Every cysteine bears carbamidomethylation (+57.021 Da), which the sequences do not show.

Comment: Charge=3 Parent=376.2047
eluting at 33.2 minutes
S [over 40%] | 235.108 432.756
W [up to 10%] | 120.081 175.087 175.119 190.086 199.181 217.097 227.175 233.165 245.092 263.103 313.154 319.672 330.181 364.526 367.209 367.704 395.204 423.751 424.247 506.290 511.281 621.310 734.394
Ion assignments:
  175.12 y_1 +R
  395.20 y_3 +GY
  319.67 y_5(2+) +SR
  432.76 y_7(2+) +IL
  506.29 y_8(2+) +F
  263.10 b_2 +DF
  621.31 y_5-NH3
  734.39 y_6-NH3
  367.21 y_6-H2O(2+)
  367.70 y_6-NH3(2+)
  423.75 y_7-H2O(2+)
  424.25 y_7-NH3(2+)
  245.09 b_2-H2O
  235.11 a_2
  199.18 int(IL-CO)
  227.18 int(IL)
  120.08 F immonium
Proposed peptides:
#1 DFILSRGYR, probability 99%
Modified residues: none | Calculated mass: 1125.5931 Da | Error: -0.7 ppm | Intensity explained: 92% | Bonds covered: 5 of 8 | Precursor neutral mass: 1125.592 Da

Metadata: Experimental condition: run type: standard. Fragmentation used: HCD. Origin: chemical peptide synthesis.